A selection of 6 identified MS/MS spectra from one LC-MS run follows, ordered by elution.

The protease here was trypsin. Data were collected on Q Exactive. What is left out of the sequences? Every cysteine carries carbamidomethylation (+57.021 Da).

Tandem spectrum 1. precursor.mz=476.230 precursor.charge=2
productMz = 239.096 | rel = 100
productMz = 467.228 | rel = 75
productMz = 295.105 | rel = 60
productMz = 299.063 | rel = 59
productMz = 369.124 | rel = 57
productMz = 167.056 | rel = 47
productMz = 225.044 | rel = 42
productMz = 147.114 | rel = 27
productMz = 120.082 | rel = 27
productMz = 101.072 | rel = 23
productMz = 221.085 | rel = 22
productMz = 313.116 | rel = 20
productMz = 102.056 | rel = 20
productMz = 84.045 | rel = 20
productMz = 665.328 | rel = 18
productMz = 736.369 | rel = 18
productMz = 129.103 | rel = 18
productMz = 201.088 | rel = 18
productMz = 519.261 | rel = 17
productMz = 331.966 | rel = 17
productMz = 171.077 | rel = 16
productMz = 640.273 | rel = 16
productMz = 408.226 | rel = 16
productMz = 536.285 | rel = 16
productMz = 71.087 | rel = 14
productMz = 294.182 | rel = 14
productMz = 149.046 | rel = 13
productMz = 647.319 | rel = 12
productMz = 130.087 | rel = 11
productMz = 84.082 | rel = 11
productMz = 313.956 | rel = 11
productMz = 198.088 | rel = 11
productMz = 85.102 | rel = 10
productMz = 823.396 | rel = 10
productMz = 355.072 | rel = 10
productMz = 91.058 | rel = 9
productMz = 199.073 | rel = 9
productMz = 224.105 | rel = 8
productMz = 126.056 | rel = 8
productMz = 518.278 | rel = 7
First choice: QSAEQNFK [near certain, 99%]
Chemical formula: C40H62N12O15; Stretches of unproven order: none
Labelled peaks:
productMz = 239.096 | rel = 100 | ion = none
productMz = 467.228 | rel = 75 | ion = prec-H2O++
productMz = 295.105 | rel = 60 | ion = none
productMz = 299.063 | rel = 59 | ion = none
productMz = 369.124 | rel = 57 | ion = none
productMz = 167.056 | rel = 47 | ion = none
productMz = 225.044 | rel = 42 | ion = none
productMz = 147.114 | rel = 27 | ion = y1
productMz = 120.082 | rel = 27 | ion = imm F
productMz = 101.072 | rel = 23 | ion = a1
productMz = 221.085 | rel = 22 | ion = none
productMz = 313.116 | rel = 20 | ion = none
productMz = 102.056 | rel = 20 | ion = imm E
productMz = 84.045 | rel = 20 | ion = imm E-H2O
productMz = 665.328 | rel = 18 | ion = y5
productMz = 736.369 | rel = 18 | ion = y6
productMz = 129.103 | rel = 18 | ion = y1-H2O
productMz = 201.088 | rel = 18 | ion = none
productMz = 519.261 | rel = 17 | ion = y4-NH3
productMz = 331.966 | rel = 17 | ion = none
productMz = 171.077 | rel = 16 | ion = none
productMz = 640.273 | rel = 16 | ion = b6-H2O
productMz = 408.226 | rel = 16 | ion = y3
productMz = 536.285 | rel = 16 | ion = y4
productMz = 71.087 | rel = 14 | ion = none
productMz = 294.182 | rel = 14 | ion = y2
productMz = 149.046 | rel = 13 | ion = none
productMz = 647.319 | rel = 12 | ion = y5-H2O
productMz = 130.087 | rel = 11 | ion = y1-NH3
productMz = 84.082 | rel = 11 | ion = imm K-NH3
productMz = 313.956 | rel = 11 | ion = none
productMz = 198.088 | rel = 11 | ion = b2-H2O
productMz = 85.102 | rel = 10 | ion = none
productMz = 823.396 | rel = 10 | ion = y7
productMz = 355.072 | rel = 10 | ion = none
productMz = 91.058 | rel = 9 | ion = none
productMz = 199.073 | rel = 9 | ion = b2-NH3
productMz = 224.105 | rel = 8 | ion = none
productMz = 126.056 | rel = 8 | ion = none
productMz = 518.278 | rel = 7 | ion = y4-H2O

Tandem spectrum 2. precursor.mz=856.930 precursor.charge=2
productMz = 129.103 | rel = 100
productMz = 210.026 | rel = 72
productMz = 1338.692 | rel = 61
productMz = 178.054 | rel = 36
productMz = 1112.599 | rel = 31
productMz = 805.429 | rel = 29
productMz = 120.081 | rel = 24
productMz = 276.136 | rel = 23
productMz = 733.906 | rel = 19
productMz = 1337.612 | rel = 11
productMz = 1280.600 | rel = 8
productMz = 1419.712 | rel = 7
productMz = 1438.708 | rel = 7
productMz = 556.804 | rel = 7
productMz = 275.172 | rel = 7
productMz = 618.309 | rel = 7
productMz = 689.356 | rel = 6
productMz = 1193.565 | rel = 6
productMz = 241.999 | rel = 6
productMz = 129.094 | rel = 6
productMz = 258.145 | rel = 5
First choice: DMKPEPNVLADVEQK [very likely, 90%]
Chemical formula: C73H121N19O26S; Stretches of unproven order: D1-M2, P4-E5, P6-L9, D11-E13, Q14-K15
Labelled peaks:
productMz = 129.103 | rel = 100 | ion = y1-H2O
productMz = 210.026 | rel = 72 | ion = none
productMz = 1338.692 | rel = 61 | ion = y12
productMz = 178.054 | rel = 36 | ion = none
productMz = 1112.599 | rel = 31 | ion = y10
productMz = 805.429 | rel = 29 | ion = none
productMz = 120.081 | rel = 24 | ion = none
productMz = 276.136 | rel = 23 | ion = none
productMz = 733.906 | rel = 19 | ion = y13++
productMz = 1337.612 | rel = 11 | ion = none
productMz = 1280.600 | rel = 8 | ion = none
productMz = 1419.712 | rel = 7 | ion = none
productMz = 1438.708 | rel = 7 | ion = b13
productMz = 556.804 | rel = 7 | ion = y10++
productMz = 275.172 | rel = 7 | ion = y2
productMz = 618.309 | rel = 7 | ion = y5
productMz = 689.356 | rel = 6 | ion = y6
productMz = 1193.565 | rel = 6 | ion = b11-NH3
productMz = 241.999 | rel = 6 | ion = none
productMz = 129.094 | rel = 6 | ion = none
productMz = 258.145 | rel = 5 | ion = y2-NH3

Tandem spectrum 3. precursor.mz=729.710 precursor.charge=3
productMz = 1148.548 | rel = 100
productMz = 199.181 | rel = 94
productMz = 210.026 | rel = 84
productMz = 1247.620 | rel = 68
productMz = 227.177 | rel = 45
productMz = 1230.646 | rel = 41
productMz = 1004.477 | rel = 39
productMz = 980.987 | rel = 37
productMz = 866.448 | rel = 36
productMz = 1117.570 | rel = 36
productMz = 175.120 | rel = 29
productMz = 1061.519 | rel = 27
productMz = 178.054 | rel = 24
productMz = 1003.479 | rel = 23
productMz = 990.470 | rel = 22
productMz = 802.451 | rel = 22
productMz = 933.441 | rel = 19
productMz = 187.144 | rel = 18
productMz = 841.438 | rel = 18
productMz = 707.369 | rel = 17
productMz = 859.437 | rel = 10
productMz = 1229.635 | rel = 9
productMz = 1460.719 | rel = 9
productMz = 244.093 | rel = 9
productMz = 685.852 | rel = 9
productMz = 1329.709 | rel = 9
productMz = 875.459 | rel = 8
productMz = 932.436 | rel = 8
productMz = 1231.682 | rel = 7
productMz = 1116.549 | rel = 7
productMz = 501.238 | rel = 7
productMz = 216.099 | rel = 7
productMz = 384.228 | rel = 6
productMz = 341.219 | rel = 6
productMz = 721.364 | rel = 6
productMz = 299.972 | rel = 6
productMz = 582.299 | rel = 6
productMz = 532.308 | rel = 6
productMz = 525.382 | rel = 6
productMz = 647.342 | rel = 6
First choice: IINESGLNVVSADDLDDAAKK [near certain, 99%]
Chemical formula: C92H155N25O36; Stretches of unproven order: S5-L7, D14-L15, D17-K21
Labelled peaks:
productMz = 1148.548 | rel = 100 | ion = y11
productMz = 199.181 | rel = 94 | ion = a2
productMz = 210.026 | rel = 84 | ion = none
productMz = 1247.620 | rel = 68 | ion = y12
productMz = 227.177 | rel = 45 | ion = b2
productMz = 1230.646 | rel = 41 | ion = none
productMz = 1004.477 | rel = 39 | ion = none
productMz = 980.987 | rel = 37 | ion = y19++
productMz = 866.448 | rel = 36 | ion = none
productMz = 1117.570 | rel = 36 | ion = none
productMz = 175.120 | rel = 29 | ion = none
productMz = 1061.519 | rel = 27 | ion = y10
productMz = 178.054 | rel = 24 | ion = none
productMz = 1003.479 | rel = 23 | ion = none
productMz = 990.470 | rel = 22 | ion = y9
productMz = 802.451 | rel = 22 | ion = none
productMz = 933.441 | rel = 19 | ion = none
productMz = 187.144 | rel = 18 | ion = none
productMz = 841.438 | rel = 18 | ion = b8
productMz = 707.369 | rel = 17 | ion = none
productMz = 859.437 | rel = 10 | ion = y17++
productMz = 1229.635 | rel = 9 | ion = none
productMz = 1460.719 | rel = 9 | ion = y14
productMz = 244.093 | rel = 9 | ion = internal-NE
productMz = 685.852 | rel = 9 | ion = none
productMz = 1329.709 | rel = 9 | ion = none
productMz = 875.459 | rel = 8 | ion = y8
productMz = 932.436 | rel = 8 | ion = none
productMz = 1231.682 | rel = 7 | ion = none
productMz = 1116.549 | rel = 7 | ion = none
productMz = 501.238 | rel = 7 | ion = none
productMz = 216.099 | rel = 7 | ion = internal-NE-CO
productMz = 384.228 | rel = 6 | ion = internal-GLNV
productMz = 341.219 | rel = 6 | ion = b3
productMz = 721.364 | rel = 6 | ion = none
productMz = 299.972 | rel = 6 | ion = none
productMz = 582.299 | rel = 6 | ion = none
productMz = 532.308 | rel = 6 | ion = y5
productMz = 525.382 | rel = 6 | ion = none
productMz = 647.342 | rel = 6 | ion = y6

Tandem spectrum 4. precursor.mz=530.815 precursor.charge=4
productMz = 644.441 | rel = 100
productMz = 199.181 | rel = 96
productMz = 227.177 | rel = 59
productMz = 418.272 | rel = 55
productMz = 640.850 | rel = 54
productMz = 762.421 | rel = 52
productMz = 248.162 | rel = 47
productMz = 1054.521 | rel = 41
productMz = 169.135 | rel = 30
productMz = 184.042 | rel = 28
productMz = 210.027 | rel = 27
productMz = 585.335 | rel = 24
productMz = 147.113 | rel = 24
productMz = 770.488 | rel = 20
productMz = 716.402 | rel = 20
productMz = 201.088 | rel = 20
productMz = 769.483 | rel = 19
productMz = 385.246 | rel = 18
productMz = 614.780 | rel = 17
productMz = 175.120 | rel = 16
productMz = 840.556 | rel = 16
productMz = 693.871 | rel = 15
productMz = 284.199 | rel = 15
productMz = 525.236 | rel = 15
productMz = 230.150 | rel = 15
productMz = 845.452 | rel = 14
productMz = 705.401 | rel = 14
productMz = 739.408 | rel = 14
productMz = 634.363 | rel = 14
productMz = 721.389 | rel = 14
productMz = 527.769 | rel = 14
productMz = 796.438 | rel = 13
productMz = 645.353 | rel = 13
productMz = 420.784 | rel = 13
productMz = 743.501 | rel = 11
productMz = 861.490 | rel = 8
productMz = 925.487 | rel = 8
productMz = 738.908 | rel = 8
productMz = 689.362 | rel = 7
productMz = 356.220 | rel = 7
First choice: LIEEGKKPAEGQPVLLGITK [very likely, 90%]
Chemical formula: C96H166N24O29; Stretches of unproven order: E4-Q12, G17-I18
Labelled peaks:
productMz = 644.441 | rel = 100 | ion = y6
productMz = 199.181 | rel = 96 | ion = a2
productMz = 227.177 | rel = 59 | ion = b2
productMz = 418.272 | rel = 55 | ion = y4
productMz = 640.850 | rel = 54 | ion = b12++
productMz = 762.421 | rel = 52 | ion = none
productMz = 248.162 | rel = 47 | ion = y2
productMz = 1054.521 | rel = 41 | ion = none
productMz = 169.135 | rel = 30 | ion = none
productMz = 184.042 | rel = 28 | ion = none
productMz = 210.027 | rel = 27 | ion = none
productMz = 585.335 | rel = 24 | ion = none
productMz = 147.113 | rel = 24 | ion = y1
productMz = 770.488 | rel = 20 | ion = none
productMz = 716.402 | rel = 20 | ion = none
productMz = 201.088 | rel = 20 | ion = internal-AE
productMz = 769.483 | rel = 19 | ion = none
productMz = 385.246 | rel = 18 | ion = internal-LGIT
productMz = 614.780 | rel = 17 | ion = none
productMz = 175.120 | rel = 16 | ion = none
productMz = 840.556 | rel = 16 | ion = y8
productMz = 693.871 | rel = 15 | ion = none
productMz = 284.199 | rel = 15 | ion = internal-LLG
productMz = 525.236 | rel = 15 | ion = none
productMz = 230.150 | rel = 15 | ion = y2-H2O
productMz = 845.452 | rel = 14 | ion = none
productMz = 705.401 | rel = 14 | ion = none
productMz = 739.408 | rel = 14 | ion = none
productMz = 634.363 | rel = 14 | ion = none
productMz = 721.389 | rel = 14 | ion = none
productMz = 527.769 | rel = 14 | ion = none
productMz = 796.438 | rel = 13 | ion = none
productMz = 645.353 | rel = 13 | ion = none
productMz = 420.784 | rel = 13 | ion = y8++
productMz = 743.501 | rel = 11 | ion = y7
productMz = 861.490 | rel = 8 | ion = none
productMz = 925.487 | rel = 8 | ion = none
productMz = 738.908 | rel = 8 | ion = b14++
productMz = 689.362 | rel = 7 | ion = none
productMz = 356.220 | rel = 7 | ion = b3

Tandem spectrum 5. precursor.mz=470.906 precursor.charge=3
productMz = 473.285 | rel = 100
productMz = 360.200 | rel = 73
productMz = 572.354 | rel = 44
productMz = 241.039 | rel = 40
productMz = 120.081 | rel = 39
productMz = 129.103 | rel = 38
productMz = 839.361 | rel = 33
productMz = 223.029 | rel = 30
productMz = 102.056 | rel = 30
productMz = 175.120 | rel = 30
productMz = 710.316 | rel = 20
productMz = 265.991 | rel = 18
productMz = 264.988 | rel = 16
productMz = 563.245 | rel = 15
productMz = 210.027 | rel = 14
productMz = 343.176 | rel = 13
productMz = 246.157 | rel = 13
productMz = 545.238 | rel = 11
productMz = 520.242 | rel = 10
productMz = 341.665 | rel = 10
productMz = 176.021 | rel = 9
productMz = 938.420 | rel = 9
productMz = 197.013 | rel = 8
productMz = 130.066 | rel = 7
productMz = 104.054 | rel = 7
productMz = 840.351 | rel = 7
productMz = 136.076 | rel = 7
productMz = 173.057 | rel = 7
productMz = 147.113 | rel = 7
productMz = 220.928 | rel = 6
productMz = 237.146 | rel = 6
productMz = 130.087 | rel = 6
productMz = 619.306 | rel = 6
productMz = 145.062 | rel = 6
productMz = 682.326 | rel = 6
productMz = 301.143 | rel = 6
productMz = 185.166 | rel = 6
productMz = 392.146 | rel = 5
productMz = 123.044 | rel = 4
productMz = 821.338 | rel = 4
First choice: DGFKDFEVLNAR [near certain, 99%]
Chemical formula: C63H95N17O20; Stretches of unproven order: D1-G2, F3-D5
Labelled peaks:
productMz = 473.285 | rel = 100 | ion = y4
productMz = 360.200 | rel = 73 | ion = y3
productMz = 572.354 | rel = 44 | ion = y5
productMz = 241.039 | rel = 40 | ion = none
productMz = 120.081 | rel = 39 | ion = imm F
productMz = 129.103 | rel = 38 | ion = none
productMz = 839.361 | rel = 33 | ion = b7
productMz = 223.029 | rel = 30 | ion = none
productMz = 102.056 | rel = 30 | ion = imm E
productMz = 175.120 | rel = 30 | ion = y1
productMz = 710.316 | rel = 20 | ion = b6
productMz = 265.991 | rel = 18 | ion = none
productMz = 264.988 | rel = 16 | ion = none
productMz = 563.245 | rel = 15 | ion = b5
productMz = 210.027 | rel = 14 | ion = none
productMz = 343.176 | rel = 13 | ion = y3-NH3
productMz = 246.157 | rel = 13 | ion = y2
productMz = 545.238 | rel = 11 | ion = b5-H2O
productMz = 520.242 | rel = 10 | ion = internal-KDFE
productMz = 341.665 | rel = 10 | ion = none
productMz = 176.021 | rel = 9 | ion = none
productMz = 938.420 | rel = 9 | ion = b8
productMz = 197.013 | rel = 8 | ion = none
productMz = 130.066 | rel = 7 | ion = none
productMz = 104.054 | rel = 7 | ion = none
productMz = 840.351 | rel = 7 | ion = none
productMz = 136.076 | rel = 7 | ion = none
productMz = 173.057 | rel = 7 | ion = b2
productMz = 147.113 | rel = 7 | ion = none
productMz = 220.928 | rel = 6 | ion = none
productMz = 237.146 | rel = 6 | ion = y4++
productMz = 130.087 | rel = 6 | ion = none
productMz = 619.306 | rel = 6 | ion = none
productMz = 145.062 | rel = 6 | ion = a2
productMz = 682.326 | rel = 6 | ion = a6
productMz = 301.143 | rel = 6 | ion = none
productMz = 185.166 | rel = 6 | ion = none
productMz = 392.146 | rel = 5 | ion = internal-DFE
productMz = 123.044 | rel = 4 | ion = none
productMz = 821.338 | rel = 4 | ion = none

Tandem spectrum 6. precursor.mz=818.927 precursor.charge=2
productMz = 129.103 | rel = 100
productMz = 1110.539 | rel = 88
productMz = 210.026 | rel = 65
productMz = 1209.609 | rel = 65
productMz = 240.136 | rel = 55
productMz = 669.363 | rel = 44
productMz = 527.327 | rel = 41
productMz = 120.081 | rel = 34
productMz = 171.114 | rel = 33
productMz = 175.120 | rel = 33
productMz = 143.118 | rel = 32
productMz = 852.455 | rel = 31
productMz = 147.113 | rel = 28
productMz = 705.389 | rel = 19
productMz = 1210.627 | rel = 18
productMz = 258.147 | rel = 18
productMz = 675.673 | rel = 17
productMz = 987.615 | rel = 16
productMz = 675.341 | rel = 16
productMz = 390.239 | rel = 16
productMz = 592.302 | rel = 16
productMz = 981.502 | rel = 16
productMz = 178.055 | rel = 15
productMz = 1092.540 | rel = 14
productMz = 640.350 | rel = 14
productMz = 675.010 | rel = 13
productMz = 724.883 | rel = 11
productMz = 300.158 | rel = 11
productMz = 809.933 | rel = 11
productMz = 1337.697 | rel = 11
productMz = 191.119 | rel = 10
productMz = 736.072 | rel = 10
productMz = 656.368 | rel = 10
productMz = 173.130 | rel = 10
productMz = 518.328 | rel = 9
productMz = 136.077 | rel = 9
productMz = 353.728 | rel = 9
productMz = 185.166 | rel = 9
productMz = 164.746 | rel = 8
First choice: AVEKVEEFISDATAK [near certain, 99%]
Chemical formula: C72H117N17O26; Stretches of unproven order: A1-V2, S10-D11, A12-A14
Labelled peaks:
productMz = 129.103 | rel = 100 | ion = y1-H2O
productMz = 1110.539 | rel = 88 | ion = y10
productMz = 210.026 | rel = 65 | ion = none
productMz = 1209.609 | rel = 65 | ion = y11
productMz = 240.136 | rel = 55 | ion = internal-EK-H2O
productMz = 669.363 | rel = 44 | ion = y12++
productMz = 527.327 | rel = 41 | ion = b5
productMz = 120.081 | rel = 34 | ion = imm F
productMz = 171.114 | rel = 33 | ion = b2
productMz = 175.120 | rel = 33 | ion = none
productMz = 143.118 | rel = 32 | ion = a2
productMz = 852.455 | rel = 31 | ion = y8
productMz = 147.113 | rel = 28 | ion = y1
productMz = 705.389 | rel = 19 | ion = y7
productMz = 1210.627 | rel = 18 | ion = none
productMz = 258.147 | rel = 18 | ion = internal-EK
productMz = 675.673 | rel = 17 | ion = none
productMz = 987.615 | rel = 16 | ion = none
productMz = 675.341 | rel = 16 | ion = none
productMz = 390.239 | rel = 16 | ion = y4
productMz = 592.302 | rel = 16 | ion = y6
productMz = 981.502 | rel = 16 | ion = y9
productMz = 178.055 | rel = 15 | ion = none
productMz = 1092.540 | rel = 14 | ion = y10-H2O
productMz = 640.350 | rel = 14 | ion = none
productMz = 675.010 | rel = 13 | ion = none
productMz = 724.883 | rel = 11 | ion = y13-H2O++
productMz = 300.158 | rel = 11 | ion = b3
productMz = 809.933 | rel = 11 | ion = prec-H2O++
productMz = 1337.697 | rel = 11 | ion = y12
productMz = 191.119 | rel = 10 | ion = none
productMz = 736.072 | rel = 10 | ion = none
productMz = 656.368 | rel = 10 | ion = b6
productMz = 173.130 | rel = 10 | ion = none
productMz = 518.328 | rel = 9 | ion = none
productMz = 136.077 | rel = 9 | ion = none
productMz = 353.728 | rel = 9 | ion = none
productMz = 185.166 | rel = 9 | ion = none
productMz = 164.746 | rel = 8 | ion = none